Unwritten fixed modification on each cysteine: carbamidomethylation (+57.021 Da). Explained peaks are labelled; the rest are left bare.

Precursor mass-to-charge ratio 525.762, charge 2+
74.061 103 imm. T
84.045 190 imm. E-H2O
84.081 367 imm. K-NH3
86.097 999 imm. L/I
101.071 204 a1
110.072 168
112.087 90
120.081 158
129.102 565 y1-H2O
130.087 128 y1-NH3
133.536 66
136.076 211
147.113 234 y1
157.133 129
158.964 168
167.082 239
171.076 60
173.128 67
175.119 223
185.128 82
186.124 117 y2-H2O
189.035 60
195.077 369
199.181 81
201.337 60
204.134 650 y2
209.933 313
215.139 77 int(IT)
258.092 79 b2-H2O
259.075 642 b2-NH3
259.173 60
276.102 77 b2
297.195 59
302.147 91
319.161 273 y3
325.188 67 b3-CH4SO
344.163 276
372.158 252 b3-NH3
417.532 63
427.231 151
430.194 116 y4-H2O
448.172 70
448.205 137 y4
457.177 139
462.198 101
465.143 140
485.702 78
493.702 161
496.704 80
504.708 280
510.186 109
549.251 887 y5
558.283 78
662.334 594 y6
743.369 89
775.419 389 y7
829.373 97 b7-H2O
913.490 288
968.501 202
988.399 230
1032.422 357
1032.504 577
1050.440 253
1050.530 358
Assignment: QM(+15.99)IITEDGK
Certainty: 99%
Not ruled out: none
Calculated monoisotopic mass: 1049.5063 Da
Bond coverage: 7 of 8
Source protein: Exo-alpha-sialidase (NVIE_022460, A0A060HTT7)
Taxon: Nitrososphaera viennensis
Observed mass: 1049.509 Da
Order taken from the database: Q1-M2

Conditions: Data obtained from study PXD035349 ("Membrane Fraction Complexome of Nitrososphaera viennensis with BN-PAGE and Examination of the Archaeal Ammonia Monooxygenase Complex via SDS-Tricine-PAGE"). Sample origin: Nitrososphaera viennensis EN76. The study characterises the membrane protein complexes of the ammonia-oxidizing archaeon Nitrososphaera viennensis to determine the subunit composition of the ammonia monooxygenase (AMO) complex. Membrane proteins from bioreactor-grown cells were separated by blue native PAGE, and gel bands were analysed by proteomics. The main AMO band was further resolved by SDS-Tricine-PAGE, and an AmoC band was digested with trypsin, chymotrypsin or GluC to distinguish AmoC homologs. Sample conditions: strain: EN76; material: membrane fraction; medium: freshwater medium with ammonium chloride and pyruvate; setting: continuous bioreactor culture; extract: n-dodecyl-beta-D-maltoside solubilised membrane proteins, gel bands. Enzymatic digestion was performed using trypsin. The mass spectrometer was Q Exactive HF. Fragments with a clear isotope pattern were recalculated as singly charged ions.